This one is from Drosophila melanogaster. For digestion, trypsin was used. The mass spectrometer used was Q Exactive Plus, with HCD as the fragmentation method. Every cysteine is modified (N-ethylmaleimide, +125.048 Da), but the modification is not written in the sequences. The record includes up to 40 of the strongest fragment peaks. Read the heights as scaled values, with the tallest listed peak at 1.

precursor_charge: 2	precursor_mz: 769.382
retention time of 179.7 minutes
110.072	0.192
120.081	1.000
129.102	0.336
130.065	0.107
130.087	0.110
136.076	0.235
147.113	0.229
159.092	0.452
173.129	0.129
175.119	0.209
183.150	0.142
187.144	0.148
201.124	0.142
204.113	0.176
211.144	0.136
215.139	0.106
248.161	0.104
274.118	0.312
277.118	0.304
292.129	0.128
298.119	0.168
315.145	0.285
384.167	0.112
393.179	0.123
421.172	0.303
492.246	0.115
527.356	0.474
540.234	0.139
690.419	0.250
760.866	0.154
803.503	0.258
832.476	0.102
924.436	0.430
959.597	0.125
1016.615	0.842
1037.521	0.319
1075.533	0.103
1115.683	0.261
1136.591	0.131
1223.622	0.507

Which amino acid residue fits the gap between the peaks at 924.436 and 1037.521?
That is a gap of 113.085, so it matches leucine or isoleucine (L/I) (residue mass 113.084).

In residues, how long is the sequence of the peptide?
Residue count: 12.

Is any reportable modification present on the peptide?
Negative.

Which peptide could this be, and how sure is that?
WQSVLGVLDHCR [very high, 99%]

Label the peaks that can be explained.
110.072 imm H; 159.092 imm W; 175.119 y1; 298.119 b2-NH3; 315.145 b2; 384.167 b3-H2O; 540.234 y3; 760.866 prec-NH3++; 924.436 y7; 1037.521 y8; 1136.591 y9; 1223.622 y10
Another precursor seems to contribute: GSFEVGGVIYPVAIK (2+), giving 147.113 y1; 292.129 b3; 421.172 b4; 527.356 y5; 690.419 y6; 803.503 y7; 959.597 y9; 1016.615 y10; 1115.683 y11